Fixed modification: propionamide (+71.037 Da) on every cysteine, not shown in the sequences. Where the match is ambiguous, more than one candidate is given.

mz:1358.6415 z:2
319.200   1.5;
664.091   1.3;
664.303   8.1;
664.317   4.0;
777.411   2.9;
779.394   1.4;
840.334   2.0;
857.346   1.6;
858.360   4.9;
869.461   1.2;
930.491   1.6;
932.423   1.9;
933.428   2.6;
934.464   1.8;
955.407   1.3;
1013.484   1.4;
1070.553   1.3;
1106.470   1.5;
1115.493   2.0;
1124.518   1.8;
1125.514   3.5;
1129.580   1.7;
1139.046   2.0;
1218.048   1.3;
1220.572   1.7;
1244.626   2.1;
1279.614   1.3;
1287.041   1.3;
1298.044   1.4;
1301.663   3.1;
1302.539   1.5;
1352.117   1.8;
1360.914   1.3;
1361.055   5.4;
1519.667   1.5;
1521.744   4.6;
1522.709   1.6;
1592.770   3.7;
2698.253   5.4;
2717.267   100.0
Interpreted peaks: 664.303 y5; 840.334 b6-NH3; 857.346 b6; 930.491 y17++; 1124.518 b9; 1129.580 y9-H2O; 1139.046 y20++; 1220.572 y21++; 1244.626 y10; 1301.663 y11; 1521.744 y13; 1592.770 y14
Possible peptides: {"YIYDQCPAVAGYGPIEQLPDYNR": 0.90}
Modifications: only the fixed ones | Molecular formula: C123H178N30O38S | Explained intensity: 18% | Cleavages seen: 8 of 22 | Species: Homo sapiens | Observed mass: 2715.268 Da | Order not fixed by the main ion series: Y1-I2, D4-C6, P7-V9, G11-Y12, P14-L18, P19-R23

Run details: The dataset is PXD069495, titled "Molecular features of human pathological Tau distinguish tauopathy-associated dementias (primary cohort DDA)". Species of origin: Homo sapiens. Sample conditions: material: cerebral cortex; clinical group: chronic traumatic encephalopathy; extract: sarkosyl-insoluble fraction. Digestion: trypsin. Spectra from timsTOF Pro.